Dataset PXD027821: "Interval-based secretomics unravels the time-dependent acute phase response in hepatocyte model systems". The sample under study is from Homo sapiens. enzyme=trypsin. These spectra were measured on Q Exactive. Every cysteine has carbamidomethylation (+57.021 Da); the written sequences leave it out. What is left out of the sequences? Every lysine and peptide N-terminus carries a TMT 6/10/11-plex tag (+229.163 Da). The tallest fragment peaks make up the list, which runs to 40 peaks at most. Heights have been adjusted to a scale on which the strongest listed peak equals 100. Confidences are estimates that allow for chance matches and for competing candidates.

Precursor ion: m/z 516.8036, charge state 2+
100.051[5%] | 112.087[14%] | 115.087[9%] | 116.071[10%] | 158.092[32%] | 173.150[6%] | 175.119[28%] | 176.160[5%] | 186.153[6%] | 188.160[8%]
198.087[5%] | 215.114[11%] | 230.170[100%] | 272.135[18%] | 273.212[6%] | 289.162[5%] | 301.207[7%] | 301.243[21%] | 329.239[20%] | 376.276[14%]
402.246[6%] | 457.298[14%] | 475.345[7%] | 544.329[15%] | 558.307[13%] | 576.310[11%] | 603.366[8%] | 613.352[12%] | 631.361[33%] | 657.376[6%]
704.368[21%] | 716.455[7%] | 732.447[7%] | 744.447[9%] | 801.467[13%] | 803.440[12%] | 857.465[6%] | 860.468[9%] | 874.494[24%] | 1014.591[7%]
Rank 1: VQSSLGGR - secure, 99%
Modifications: only the fixed ones
Molecular formula: C40[13C]4H78N13[15N]O14
Calculated monoisotopic mass: 1031.5926 Da
Bond coverage: 7 of 7
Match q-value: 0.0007
From protein: Long-chain-fatty-acid--CoA ligase 1 (ACSL1, P33121)
Residues: 420-427
Residues whose order the peaks leave open: none
Peak labels: {"cleaved tag": 230.17, "b4+": 631.36, "y1-NH3+": 158.09, "y1+": 175.12, "y7+": 704.37, "a1+": 301.24, "b1+": 329.24, "y3-NH3+": 272.14, "b3+": 544.33, "b2+": 457.30, "immonium R-NH3": 112.09, "b6+": 801.47, "b4-H2O+": 613.35, "y2-NH3+": 215.11, "y6+": 576.31, "b5+": 744.45, "a4+": 603.37, "a5+": 716.46, "y4+": 402.25, "y3+": 289.16}